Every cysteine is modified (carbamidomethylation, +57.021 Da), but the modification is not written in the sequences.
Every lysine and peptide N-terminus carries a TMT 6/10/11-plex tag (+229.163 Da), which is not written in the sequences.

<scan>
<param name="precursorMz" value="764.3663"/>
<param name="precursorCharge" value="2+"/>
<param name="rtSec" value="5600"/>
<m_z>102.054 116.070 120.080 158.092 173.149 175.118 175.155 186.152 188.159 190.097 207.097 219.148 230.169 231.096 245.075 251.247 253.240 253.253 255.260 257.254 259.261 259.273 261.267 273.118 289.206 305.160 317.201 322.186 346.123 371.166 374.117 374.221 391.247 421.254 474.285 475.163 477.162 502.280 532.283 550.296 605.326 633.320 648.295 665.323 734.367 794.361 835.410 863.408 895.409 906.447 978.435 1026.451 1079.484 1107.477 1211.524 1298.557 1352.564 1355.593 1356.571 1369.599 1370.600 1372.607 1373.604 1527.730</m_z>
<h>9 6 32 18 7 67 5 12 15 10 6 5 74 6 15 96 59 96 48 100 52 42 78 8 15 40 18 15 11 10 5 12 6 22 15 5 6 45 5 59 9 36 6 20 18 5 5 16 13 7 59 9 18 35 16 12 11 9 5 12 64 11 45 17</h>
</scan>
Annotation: 175.12 (y1 +R); 322.19 (y2 +F); 421.25 (y3 +V); 550.30 (y4 +E); 665.32 (y5 +D); 794.36 (y6 +E); 895.41 (y7 +T); 1026.45 (y8 +M); 1211.52 (y10 +GQ); 317.20 (b1 +S); 374.22 (b2 +G); 502.28 (b3 +Q); 633.32 (b4 +M); 734.37 (b5 +T); 863.41 (b6 +E); 978.44 (b7 +D); 1107.48 (b8 +E); 158.09 (y1-NH3); 305.16 (y2-NH3); 532.28 (y4-H2O); 648.30 (y5-NH3); 289.21 (a1); 474.29 (a3); 605.33 (a4); 835.41 (a6); 1079.48 (a8); 1527.73 (precursor); 346.12 (int TED); 374.12 (int EDE); 475.16 (int TEDE); 477.16 (int MTED); 102.05 (imm(E)); 120.08 (imm(F)); 230.17 (intact tag)
What it could be:
- SGQMTEDEVFR, probability 0.99
Calculated mass: 1526.7238 Da
Precursor mass error: -3.8 ppm
Bond coverage: 10 of 10
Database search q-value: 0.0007
Measured neutral mass: 1526.718 Da
Stretches of unproven order: none

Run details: This sample is of Mytilus galloprovincialis origin. Conditions of this sample: material: oocytes; multiplexed conditions: seawater control, DMSO 1.5 M, ethylene glycol 1.5 M, each cryoprotectant with flash freezing or monitored slow freezing; fraction: 1. enzyme=trypsin. Spectrometer: LTQ Orbitrap Elite.